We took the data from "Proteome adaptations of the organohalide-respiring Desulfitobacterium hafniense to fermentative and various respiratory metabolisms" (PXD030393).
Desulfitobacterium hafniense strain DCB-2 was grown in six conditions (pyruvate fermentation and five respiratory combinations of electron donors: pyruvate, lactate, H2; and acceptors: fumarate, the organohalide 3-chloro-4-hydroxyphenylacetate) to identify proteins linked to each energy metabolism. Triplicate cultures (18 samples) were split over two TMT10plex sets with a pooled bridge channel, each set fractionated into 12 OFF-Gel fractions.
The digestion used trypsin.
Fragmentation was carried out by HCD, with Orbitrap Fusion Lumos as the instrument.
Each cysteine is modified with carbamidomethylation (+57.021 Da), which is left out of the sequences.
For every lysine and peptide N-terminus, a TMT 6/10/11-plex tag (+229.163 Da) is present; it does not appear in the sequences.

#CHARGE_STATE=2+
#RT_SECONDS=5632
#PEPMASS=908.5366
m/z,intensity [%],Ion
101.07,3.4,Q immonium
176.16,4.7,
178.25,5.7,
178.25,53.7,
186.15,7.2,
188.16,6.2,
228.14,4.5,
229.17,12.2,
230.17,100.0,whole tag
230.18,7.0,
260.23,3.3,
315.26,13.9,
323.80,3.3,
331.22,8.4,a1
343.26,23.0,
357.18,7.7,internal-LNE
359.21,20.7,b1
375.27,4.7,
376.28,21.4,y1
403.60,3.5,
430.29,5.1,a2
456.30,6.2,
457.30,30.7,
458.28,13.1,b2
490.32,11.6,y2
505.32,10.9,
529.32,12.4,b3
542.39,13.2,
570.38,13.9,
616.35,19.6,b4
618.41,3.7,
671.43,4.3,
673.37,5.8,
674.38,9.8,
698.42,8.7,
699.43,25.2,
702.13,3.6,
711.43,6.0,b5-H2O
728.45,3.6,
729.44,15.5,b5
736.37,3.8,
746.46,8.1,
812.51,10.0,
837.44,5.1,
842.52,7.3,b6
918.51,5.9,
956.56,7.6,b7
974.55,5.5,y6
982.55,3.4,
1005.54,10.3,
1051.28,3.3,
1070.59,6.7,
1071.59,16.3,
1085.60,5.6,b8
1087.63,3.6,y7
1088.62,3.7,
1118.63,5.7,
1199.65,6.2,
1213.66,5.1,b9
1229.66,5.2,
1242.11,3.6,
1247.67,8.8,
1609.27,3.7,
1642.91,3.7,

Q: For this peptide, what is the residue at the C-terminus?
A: Lysine [K].

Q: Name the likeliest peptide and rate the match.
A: EVASLLNEQINK
Assignment confidence: 99%

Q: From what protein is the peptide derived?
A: Ferritin (Dhaf_2260, B8FST0), residues 5 to 16.